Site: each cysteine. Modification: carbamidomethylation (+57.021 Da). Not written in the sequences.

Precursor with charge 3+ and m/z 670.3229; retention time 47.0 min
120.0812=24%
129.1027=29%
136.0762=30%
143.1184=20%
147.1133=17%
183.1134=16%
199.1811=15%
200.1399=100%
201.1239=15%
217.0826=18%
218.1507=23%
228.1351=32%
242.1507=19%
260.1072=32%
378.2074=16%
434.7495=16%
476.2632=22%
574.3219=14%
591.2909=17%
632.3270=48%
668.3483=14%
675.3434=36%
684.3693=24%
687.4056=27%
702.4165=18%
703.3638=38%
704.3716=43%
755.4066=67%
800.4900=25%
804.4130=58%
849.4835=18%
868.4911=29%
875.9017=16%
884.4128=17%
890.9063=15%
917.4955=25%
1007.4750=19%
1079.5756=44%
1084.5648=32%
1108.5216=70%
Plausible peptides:
- IQQDDCKNGFVLDGFPR, probability 90%
PTMs: only the fixed ones | Molecular formula: C87H133N25O28S | Error: -0.2 ppm | Bonds covered: 4 of 16 | Neutral mass: 2007.947 Da | Residues the ladder does not order: I1-Q2, Q3-V11, G14-R17
Peak identities: y(4) at 476.2632 | y(5) at 591.2909 | y(6) at 704.3716 | y(15)++ at 884.4128 | b(2) at 242.1507 | y(15)-NH3++ at 875.9017 | imm F at 120.0812

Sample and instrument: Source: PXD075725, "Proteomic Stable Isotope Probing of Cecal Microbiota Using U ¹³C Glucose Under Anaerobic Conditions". Experimental condition: organism: mouse cecal microbiota; treatment: 100% U-13C glucose labelling; medium: deoxygenated M9 medium with 0.3 g/L sodium thioglycolate; setting: anaerobic incubation. Protease: trypsin. Instrument and fragmentation method: Orbitrap Fusion Lumos, HCD.